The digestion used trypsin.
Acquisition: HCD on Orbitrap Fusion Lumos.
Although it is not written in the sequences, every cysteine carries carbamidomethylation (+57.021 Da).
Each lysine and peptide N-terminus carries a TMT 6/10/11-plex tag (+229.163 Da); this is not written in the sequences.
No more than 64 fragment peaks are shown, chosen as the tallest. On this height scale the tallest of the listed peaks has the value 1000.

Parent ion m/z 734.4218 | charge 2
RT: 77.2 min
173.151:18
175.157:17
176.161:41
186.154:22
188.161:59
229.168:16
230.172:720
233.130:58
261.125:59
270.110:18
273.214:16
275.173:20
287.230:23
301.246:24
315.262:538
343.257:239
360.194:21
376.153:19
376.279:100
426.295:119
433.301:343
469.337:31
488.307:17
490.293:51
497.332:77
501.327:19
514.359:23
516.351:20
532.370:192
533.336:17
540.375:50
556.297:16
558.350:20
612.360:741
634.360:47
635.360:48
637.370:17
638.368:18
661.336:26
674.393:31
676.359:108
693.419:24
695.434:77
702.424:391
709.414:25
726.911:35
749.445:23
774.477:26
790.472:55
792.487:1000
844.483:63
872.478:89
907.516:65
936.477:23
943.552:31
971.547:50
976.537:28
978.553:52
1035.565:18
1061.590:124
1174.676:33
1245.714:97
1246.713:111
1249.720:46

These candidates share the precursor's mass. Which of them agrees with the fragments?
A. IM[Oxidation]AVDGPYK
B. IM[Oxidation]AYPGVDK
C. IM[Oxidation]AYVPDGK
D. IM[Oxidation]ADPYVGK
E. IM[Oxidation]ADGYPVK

D, which is IM[Oxidation]ADPYVGK. The number of matched b and y ions is 6 for A, 5 for B, 6 for C, 11 for D and 7 for E.

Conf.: secure
Matched peaks: 376.279 y(1); 433.301 y(2); 532.370 y(3); 695.434 y(4); 792.487 y(5); 907.516 y(6); 978.553 y(7); 343.257 b(1); 490.293 b(2); 676.359 b(4); 936.477 b(6); 514.359 y(3)-18; 1061.590 y(8)-64; 426.295 b(2)-64; 497.332 b(3)-64; 612.360 b(4)-64; 709.414 b(5)-64; 872.478 b(6)-64; 971.547 b(7)-64; 315.262 a(1); 533.336 a(3); 702.424 precursor-64^2; 233.130 internal PY-28; 261.125 internal PY; 360.194 internal PYV; 376.153 internal DPY; 230.172 intact tag